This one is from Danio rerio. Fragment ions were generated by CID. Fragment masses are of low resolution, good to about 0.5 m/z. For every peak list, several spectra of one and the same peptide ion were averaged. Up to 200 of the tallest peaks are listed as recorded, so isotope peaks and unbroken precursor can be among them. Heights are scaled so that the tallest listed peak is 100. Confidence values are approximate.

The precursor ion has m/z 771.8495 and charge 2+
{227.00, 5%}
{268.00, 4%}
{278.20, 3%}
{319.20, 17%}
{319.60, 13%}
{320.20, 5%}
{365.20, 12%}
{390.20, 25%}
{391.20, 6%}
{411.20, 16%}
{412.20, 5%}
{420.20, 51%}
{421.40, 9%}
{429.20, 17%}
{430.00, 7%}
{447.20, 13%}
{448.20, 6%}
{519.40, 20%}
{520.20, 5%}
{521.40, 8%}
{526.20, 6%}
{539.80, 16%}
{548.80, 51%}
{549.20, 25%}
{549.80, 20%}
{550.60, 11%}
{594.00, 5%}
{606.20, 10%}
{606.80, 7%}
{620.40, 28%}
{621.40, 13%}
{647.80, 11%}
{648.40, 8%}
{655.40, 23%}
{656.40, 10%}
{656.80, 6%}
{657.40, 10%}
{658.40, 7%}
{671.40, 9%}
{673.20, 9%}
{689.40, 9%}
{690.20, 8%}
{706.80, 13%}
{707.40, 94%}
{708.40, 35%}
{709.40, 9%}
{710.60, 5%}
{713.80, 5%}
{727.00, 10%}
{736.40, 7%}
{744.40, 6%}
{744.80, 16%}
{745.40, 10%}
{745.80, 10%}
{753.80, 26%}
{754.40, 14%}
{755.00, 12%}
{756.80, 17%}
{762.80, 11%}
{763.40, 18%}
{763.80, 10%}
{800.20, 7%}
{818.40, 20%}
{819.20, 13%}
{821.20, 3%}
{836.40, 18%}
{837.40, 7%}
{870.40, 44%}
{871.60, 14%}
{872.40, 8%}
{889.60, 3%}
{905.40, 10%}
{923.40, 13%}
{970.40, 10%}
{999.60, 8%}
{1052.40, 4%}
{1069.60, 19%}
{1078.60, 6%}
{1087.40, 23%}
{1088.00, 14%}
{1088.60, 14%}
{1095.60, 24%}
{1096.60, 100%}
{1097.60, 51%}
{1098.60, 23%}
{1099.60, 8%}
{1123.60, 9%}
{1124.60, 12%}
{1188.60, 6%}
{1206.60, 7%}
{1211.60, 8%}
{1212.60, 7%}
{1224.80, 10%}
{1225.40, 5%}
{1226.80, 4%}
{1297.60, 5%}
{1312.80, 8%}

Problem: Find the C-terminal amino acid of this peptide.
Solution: Residue: arginine (R).

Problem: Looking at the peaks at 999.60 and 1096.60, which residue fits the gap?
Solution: The gap is 97.00, which matches proline (P), residue mass 97.05.

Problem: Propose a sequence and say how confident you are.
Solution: ETTDPEYSTVTGSR
Match confidence: 99%

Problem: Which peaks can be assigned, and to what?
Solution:
1096.60,y10
707.40,y7
1097.60,y10 isotope
548.80,y10^2+
420.20,y4
870.40,y8
708.40,y7 isotope
620.40,y6
818.40,b7-H2O
519.40,y5
836.40,b7
319.20,y3
429.20,b4-H2O
871.60,y8 isotope
621.40,y6 isotope
447.20,b4
923.40,b8
762.80,precursor-H2O^2+
905.40,b8-H2O
421.40,y4 isotope
1123.60,b10
689.40,y7-H2O
673.20,b6
999.60,y9
1211.60,y11
1212.60,y11 isotope
1206.60,b11-H2O
837.40,b7 isotope
656.80,y12^2+
1078.60,y10-H2O
526.20,b5-H2O